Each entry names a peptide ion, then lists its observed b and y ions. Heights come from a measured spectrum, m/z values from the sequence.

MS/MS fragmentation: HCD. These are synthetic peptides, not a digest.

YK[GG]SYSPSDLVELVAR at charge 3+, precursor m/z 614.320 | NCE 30
136.07:8.0 <imm(Y)>;
175.12:8.0 <y1>;
246.16:11.0 <y2>;
343.71:4.0 <y6^2>;
345.22:19.0 <y3>;
406.21:7.0 <b2>;
420.70:2.0 <b6^2>;
458.31:35.0 <y4>;
464.21:1.0 <b7^2>;
493.24:4.0 <b3>;
521.73:15.0 <b8^2>;
549.81:6.0 <y10^2>;
578.27:9.0 <b9^2>;
587.35:100.0 <y5>;
593.33:1.0 <y11^2>;
627.80:2.0 <b10^2>;
656.30:5.0 <b4>;
686.42:51.0 <y6>;
743.34:26.0 <b5>;
798.40:1.0 <b13^2>;
799.50:8.0 <y7>;
914.53:9.0 <y8>;
927.42:3.0 <b7>;
1001.56:6.0 <y9>;
1042.45:35.0 <b8>;
1098.62:1.0 <y10>;
1155.53:16.0 <b9>;
1254.60:2.0 <b10>;
1383.64:1.0 <b11>

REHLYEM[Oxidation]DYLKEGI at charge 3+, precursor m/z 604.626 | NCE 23
132.10:21.0 <y1>;
189.12:23.0 <y2>;
212.11:4.0 <b3^2>;
268.65:28.0 <b4^2>;
286.15:6.0 <b2>;
318.17:13.0 <y3>;
350.18:51.0 <b5^2>;
361.71:7.0 <y6^2>;
414.70:89.0 <b6^2>;
423.21:42.0 <b3>;
446.26:46.0 <y4>;
488.22:91.0 <b7^2>;
492.74:32.0 <y8^2>;
536.29:59.0 <b4>;
545.73:100.0 <b8^2>;
557.26:24.0 <y9^2>;
559.34:57.0 <y5>;
627.27:60.0 <b9^2>;
638.79:32.0 <y10^2>;
683.81:39.0 <b10^2>;
695.33:13.0 <y11^2>;
699.36:36.0 <b5>;
722.41:34.0 <y6>;
747.86:17.0 <b11^2>;
763.86:5.0 <y12^2>;
812.38:22.0 <b12^2>;
828.40:22.0 <b6>;
837.44:44.0 <y7>;
840.89:29.0 <b13^2>;
984.47:26.0 <y8>;
1090.46:7.0 <b8>;
1113.51:20.0 <y9>;
1276.58:7.0 <y10>;
1366.61:3.0 <b10>

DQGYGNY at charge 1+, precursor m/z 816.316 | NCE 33
182.08:5.0 <y1>;
244.09:65.0 <b2>;
296.12:10.0 <y2>;
301.11:100.0 <b3>;
353.15:6.0 <y3>;
464.18:5.0 <b4>;
516.21:3.0 <y4>;
521.20:4.0 <b5>

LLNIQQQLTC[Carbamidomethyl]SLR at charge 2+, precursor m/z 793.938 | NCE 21
175.12:21.0 <y1>;
227.18:22.0 <b2>;
288.20:9.0 <y2>;
341.22:81.0 <b3>;
375.24:26.0 <y3>;
454.30:44.0 <b4>;
535.27:44.0 <y4>;
567.29:15.0 <y9^2>;
582.36:31.0 <b5>;
623.83:10.0 <y10^2>;
636.31:66.0 <y5>;
680.85:92.0 <y11^2>;
710.42:21.0 <b6>;
737.40:14.0 <y12^2>;
749.40:47.0 <y6>;
838.48:18.0 <b7>;
877.46:56.0 <y7>;
951.56:21.0 <b8>;
1005.51:77.0 <y8>;
1052.61:11.0 <b9>;
1133.57:100.0 <y9>;
1212.64:6.0 <b10>;
1246.66:26.0 <y10>;
1299.67:3.0 <b11>;
1360.70:18.0 <y11>;
1412.76:4.0 <b12>

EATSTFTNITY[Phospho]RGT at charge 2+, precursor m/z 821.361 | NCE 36
201.09:32.0 <b2>;
302.13:10.0 <b3>;
333.19:8.0 <y3>;
576.22:28.0 <y4>;
677.27:81.0 <y5>;
790.35:36.0 <y6>;
904.39:54.0 <y7>;
1005.44:100.0 <y8>;
1152.51:60.0 <y9>;
1253.56:27.0 <y10>;
1340.59:16.0 <y11>;
1441.64:6.0 <y12>

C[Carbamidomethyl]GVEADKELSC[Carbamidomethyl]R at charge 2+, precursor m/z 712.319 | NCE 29
175.12:12.0 <y1>;
218.06:56.0 <b2>;
317.13:100.0 <b3>;
335.15:8.0 <y2>;
396.71:3.0 <y6^2>;
422.18:27.0 <y3>;
446.17:37.0 <b4>;
489.74:12.0 <y8^2>;
517.21:9.0 <b5>;
535.27:40.0 <y4>;
545.25:14.0 <b10^2>;
554.26:33.0 <y9^2>;
603.79:38.0 <y10^2>;
632.30:27.0 <y11^2>;
664.31:45.0 <y5>;
760.33:2.0 <b7>;
792.40:58.0 <y6>;
889.37:14.0 <b8>;
907.43:63.0 <y7>;
978.47:87.0 <y8>;
1002.46:10.0 <b9>;
1089.49:14.0 <b10>;
1107.51:99.0 <y9>;
1206.58:11.0 <y10>;
1249.52:2.0 <b11>;
1263.60:2.0 <y11>

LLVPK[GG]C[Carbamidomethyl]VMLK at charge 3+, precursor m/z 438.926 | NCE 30
147.11:14.0 <y1>;
227.18:37.0 <b2>;
260.20:9.0 <y2>;
326.24:2.0 <b3>;
391.24:6.0 <y3>;
446.74:2.0 <y6^2>;
490.31:3.0 <y4>;
495.27:100.0 <y7^2>;
544.80:13.0 <y8^2>;
650.34:8.0 <y5>;
892.47:5.0 <y6>;
989.53:12.0 <y7>

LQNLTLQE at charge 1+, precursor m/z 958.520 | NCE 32
242.15:81.0 <b2>;
276.12:21.0 <y2>;
356.19:100.0 <b3>;
389.20:8.0 <y3>;
469.28:23.0 <b4>;
490.25:7.0 <y4>;
570.32:25.0 <b5>;
603.33:4.0 <y5>;
683.41:12.0 <b6>;
717.38:1.0 <y6>;
811.47:2.0 <b7>

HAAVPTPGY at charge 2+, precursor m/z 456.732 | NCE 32
182.08:16.0 <y1>;
209.10:43.0 <b2>;
239.10:10.0 <y2>;
280.14:49.0 <b3>;
289.16:1.0 <b6^2>;
336.16:87.0 <y3>;
379.21:100.0 <b4>;
437.20:1.0 <y4>;
476.26:3.0 <b5>;
577.31:19.0 <b6>;
731.38:3.0 <b8>

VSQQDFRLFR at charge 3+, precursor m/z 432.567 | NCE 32
175.12:11.0 <y1>;
187.11:4.0 <b2>;
322.19:3.0 <y2>;
369.72:45.0 <y5^2>;
427.24:3.0 <y6^2>;
435.27:5.0 <y3>;
491.27:10.0 <y7^2>;
555.30:22.0 <y8^2>;
598.81:100.0 <y9^2>;
738.44:1.0 <y5>

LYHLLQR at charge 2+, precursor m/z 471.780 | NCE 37
175.12:67.0 <y1>;
303.18:13.0 <y2>;
333.71:79.0 <y5^2>;
414.21:29.0 <b3>;
416.26:63.0 <y3>;
529.35:100.0 <y4>;
666.40:51.0 <y5>;
829.47:9.0 <y6>